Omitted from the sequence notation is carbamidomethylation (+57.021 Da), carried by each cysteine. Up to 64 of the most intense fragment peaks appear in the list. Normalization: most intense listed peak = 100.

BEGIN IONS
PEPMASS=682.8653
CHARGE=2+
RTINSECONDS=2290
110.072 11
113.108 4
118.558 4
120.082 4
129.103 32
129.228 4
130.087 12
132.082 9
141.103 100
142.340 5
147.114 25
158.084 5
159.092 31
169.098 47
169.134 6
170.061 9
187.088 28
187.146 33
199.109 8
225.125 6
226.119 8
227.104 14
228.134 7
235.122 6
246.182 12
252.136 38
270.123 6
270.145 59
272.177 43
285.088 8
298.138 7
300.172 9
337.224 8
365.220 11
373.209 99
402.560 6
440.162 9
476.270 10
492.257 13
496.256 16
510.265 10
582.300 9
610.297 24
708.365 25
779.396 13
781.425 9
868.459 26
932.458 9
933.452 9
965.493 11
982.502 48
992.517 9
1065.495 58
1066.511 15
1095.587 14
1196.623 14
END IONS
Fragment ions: {"H immonium": 110.072, "y1-H2O": 129.103, "y1-NH3": 130.087, "a2": 141.103, "y1": 147.114, "b2": 169.098, "int(PE-CO)": 199.109, "int(PE)": 227.104, "int(IN)": 228.134, "int(HP)": 235.122, "b3-H2O": 252.136, "b3": 270.145, "b4-H2O": 365.220, "y3": 373.209, "y4-H2O": 492.257, "y4": 510.265, "y7": 781.425, "y8": 868.459, "y9": 982.502, "b10": 992.517, "y10": 1095.587, "y11": 1196.623}
First choice: PATINSASLHPEK, 99%
PTMs: none; Molecular formula: C59H97N17O20; Error: +4.7 ppm; Explained intensity: 57%; Backbone bonds with an ion: 8 of 12; Organism: Homo sapiens; Order taken from the database: P1-A2, A7-L9, P11-E12

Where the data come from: The sample was sourced from Homo sapiens. Fragmentation was done with HCD.